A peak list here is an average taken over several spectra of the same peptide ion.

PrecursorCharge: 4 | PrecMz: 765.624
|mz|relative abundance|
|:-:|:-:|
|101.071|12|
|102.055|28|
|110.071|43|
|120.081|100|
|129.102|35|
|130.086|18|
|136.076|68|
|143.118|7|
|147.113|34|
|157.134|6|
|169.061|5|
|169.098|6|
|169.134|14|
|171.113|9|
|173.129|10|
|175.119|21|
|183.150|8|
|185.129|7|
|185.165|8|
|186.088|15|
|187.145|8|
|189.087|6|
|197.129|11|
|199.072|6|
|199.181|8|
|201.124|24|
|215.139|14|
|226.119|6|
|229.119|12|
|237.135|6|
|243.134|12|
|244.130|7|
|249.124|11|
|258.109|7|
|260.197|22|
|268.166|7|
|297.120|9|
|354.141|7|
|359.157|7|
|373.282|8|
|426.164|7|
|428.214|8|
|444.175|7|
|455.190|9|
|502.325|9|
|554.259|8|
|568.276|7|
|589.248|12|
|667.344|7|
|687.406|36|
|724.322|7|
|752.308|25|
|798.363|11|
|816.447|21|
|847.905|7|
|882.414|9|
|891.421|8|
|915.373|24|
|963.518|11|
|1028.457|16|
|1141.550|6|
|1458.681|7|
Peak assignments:
101.071,immonium Q
102.055,immonium E
110.071,immonium H
120.081,immonium F
129.102,y1-H2O
130.086,y1-NH3
136.076,immonium Y
147.113,y1
186.088,GQ internal
187.145,y3 2+
189.087,TS internal
197.129,LT-H2O internal
215.139,LT internal
226.119,b2-H2O
237.135,HV internal
243.134,EI internal
244.130,b2
258.109,QE internal
260.197,y2
354.141,SEH internal
359.157,b3
373.282,y3
428.214,GQEI internal
444.175,EGQE internal
455.190,TSEH internal
502.325,y4
589.248,b5
687.406,y6
724.322,a6
752.308,b6
798.363,b13 2+
816.447,y7
847.905,b14 2+
882.414,b15-H2O 2+
891.421,b15 2+
915.373,b7
963.518,y8
1028.457,b8
1141.550,b9
1458.681,b12
Peptide call: KDDTEYYLLTSEHVSVSEFEGQEILK
Estimated confidence: 0.99
Other possibilities: none close
Modified residues: none
Theoretical neutral mass: 3058.4659 Da
Organism: Escherichia coli

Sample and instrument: The sample was sourced from Escherichia coli. Precursors were fragmented using HCD.